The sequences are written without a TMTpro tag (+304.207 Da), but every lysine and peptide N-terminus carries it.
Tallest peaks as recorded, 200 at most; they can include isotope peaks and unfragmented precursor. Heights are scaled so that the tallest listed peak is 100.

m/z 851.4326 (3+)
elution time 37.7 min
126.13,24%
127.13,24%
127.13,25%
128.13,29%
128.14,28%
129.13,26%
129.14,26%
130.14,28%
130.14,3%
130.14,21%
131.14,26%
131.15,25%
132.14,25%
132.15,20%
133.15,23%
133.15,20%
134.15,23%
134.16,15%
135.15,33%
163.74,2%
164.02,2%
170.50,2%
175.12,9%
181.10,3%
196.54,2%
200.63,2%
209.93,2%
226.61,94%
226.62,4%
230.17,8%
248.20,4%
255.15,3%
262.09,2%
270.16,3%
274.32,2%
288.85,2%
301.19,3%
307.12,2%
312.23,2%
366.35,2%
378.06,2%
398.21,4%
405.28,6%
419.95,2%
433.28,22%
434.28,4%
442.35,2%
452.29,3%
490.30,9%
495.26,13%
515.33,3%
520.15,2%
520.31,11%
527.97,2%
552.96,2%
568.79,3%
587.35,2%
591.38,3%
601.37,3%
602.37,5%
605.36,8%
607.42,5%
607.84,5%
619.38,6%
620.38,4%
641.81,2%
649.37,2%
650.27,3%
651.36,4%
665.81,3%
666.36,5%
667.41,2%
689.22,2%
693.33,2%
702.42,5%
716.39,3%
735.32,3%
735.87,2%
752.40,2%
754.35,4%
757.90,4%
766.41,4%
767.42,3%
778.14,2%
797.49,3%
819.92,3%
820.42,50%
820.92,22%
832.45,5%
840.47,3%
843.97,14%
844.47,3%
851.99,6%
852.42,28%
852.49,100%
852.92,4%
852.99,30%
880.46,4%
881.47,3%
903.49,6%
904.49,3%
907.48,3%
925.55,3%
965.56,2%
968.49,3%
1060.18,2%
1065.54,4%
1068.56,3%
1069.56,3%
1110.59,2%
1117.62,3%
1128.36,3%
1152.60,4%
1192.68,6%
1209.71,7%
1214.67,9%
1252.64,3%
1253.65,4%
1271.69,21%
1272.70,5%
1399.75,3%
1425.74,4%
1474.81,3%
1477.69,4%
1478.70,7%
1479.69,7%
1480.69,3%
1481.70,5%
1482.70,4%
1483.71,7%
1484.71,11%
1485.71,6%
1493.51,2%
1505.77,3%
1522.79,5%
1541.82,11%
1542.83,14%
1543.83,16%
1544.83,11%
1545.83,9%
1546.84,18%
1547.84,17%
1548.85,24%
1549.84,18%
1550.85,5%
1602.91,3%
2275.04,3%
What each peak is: 175.12 y1, 515.33 y4, 602.37 y5, 840.47 y7, 1068.56 y9, 433.28 b1, 520.31 b2, 619.38 b3, 766.41 b4, 880.46 b5, 1484.71 b11, 1252.64 y11-CH4SO, 735.87 y13-H2O++, 601.37 b3-H2O, 702.42 b4-CH4SO, 903.49 b6-CH4SO, 405.28 a1, 591.38 a3, 126.13 reporter, 127.13 reporter, 127.13 reporter, 128.13 reporter, 128.14 reporter, 129.13 reporter, 129.14 reporter, 130.14 reporter, 130.14 reporter, 130.14 reporter, 131.14 reporter, 131.15 reporter, 132.14 reporter, 132.15 reporter, 133.15 reporter, 133.15 reporter, 134.15 reporter, 134.16 reporter, 135.15 reporter, 434.28 b1 M+1, 620.38 b3 M+1, 767.42 b4 M+1, 881.47 b5 M+1, 904.49 b6-CH4SO M+1, 1069.56 y9 M+1, 1253.65 y11-CH4SO M+1, 1485.71 b11 M+1
Possible identities:
#1 QSVM[Oxidation]NSPTATM[Oxidation]NNTHSNILR (confidence 90%)
Modifications: oxidation on M4 and oxidation on M11
Chemical formula: C97[13C]7H175N31[15N]2O37S2
Precursor mass error: +12.4 ppm
Bond coverage: 10 of 19
Protein: Glutamate receptor ionotropic, NMDA 2B (Grin2b, Q01097)
Protein positions: 881-900
Protein's organism: Mus musculus
Neutral mass: 2551.276 Da

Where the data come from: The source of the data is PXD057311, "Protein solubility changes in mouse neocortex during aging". This one is from Mus musculus. Neocortex tissue fractions run on short gels, in-gel trypsin digestion, TMT 18-plex labelling, pooling, basic pH reverse phase fractionation, nano C18 LC-MS/MS (90 min gradient) in data-dependent HCD mode on an Orbitrap. The sample: run type: fraction series; material: neocortex; fraction: basic pH fraction 54. Peptides were produced with trypsin as the protease. The instrument was Orbitrap Exploris 480, and the fragmentation method was HCD.